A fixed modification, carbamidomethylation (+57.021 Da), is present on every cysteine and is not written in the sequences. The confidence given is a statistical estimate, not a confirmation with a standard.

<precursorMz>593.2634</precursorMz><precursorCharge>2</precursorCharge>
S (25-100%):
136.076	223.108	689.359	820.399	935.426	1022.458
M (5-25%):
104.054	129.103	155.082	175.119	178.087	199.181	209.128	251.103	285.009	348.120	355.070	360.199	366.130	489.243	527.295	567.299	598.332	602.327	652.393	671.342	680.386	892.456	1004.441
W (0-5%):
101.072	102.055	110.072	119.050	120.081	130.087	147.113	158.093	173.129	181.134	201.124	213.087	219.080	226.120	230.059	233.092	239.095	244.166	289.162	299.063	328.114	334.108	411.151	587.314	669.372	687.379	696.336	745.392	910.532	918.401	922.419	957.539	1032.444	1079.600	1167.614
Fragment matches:
| m/z | ion |
|---|---|
| 102.055 | imm E |
| 104.054 | imm M |
| 136.076 | imm Y |
| 158.093 | y1-NH3 |
| 173.129 | int. SL-CO |
| 175.119 | y1 |
| 201.124 | int. SL |
| 219.080 | int. MS |
| 223.108 | a2 |
| 233.092 | b2-H2O |
| 251.103 | b2 |
| 289.162 | y2 |
| 334.108 | int. SDM |
| 348.120 | b3-H2O |
| 360.199 | y3 |
| 366.130 | b3 |
| 489.243 | y4 |
| 602.327 | y5 |
| 671.342 | y6-H2O |
| 689.359 | y6 |
| 820.399 | y7 |
| 918.401 | y8-NH3 |
| 935.426 | y8 |
| 1004.441 | y9-H2O |
| 1022.458 | y9 |
Candidate peptides:
#1 YSDMSLEANR (99%)
Modified residues: none | Calculated monoisotopic mass: 1184.5132 Da | Share of listed intensity explained: 68% | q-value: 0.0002 | Protein match: Intraflagellar transport protein IFT88, putative (Tb11.55.0006, Q386Y0) | Protein positions: 473-482 | Precursor neutral mass: 1184.512 Da

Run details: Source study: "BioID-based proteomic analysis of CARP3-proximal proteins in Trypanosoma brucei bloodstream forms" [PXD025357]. Species of origin: Trypanosoma brucei. Sample details: material: cells; time: bloodstream form. The digestion used trypsin. Data acquired on Q Exactive. Fragment m/z values are singly charged equivalents where a charge could be assigned, and as recorded otherwise.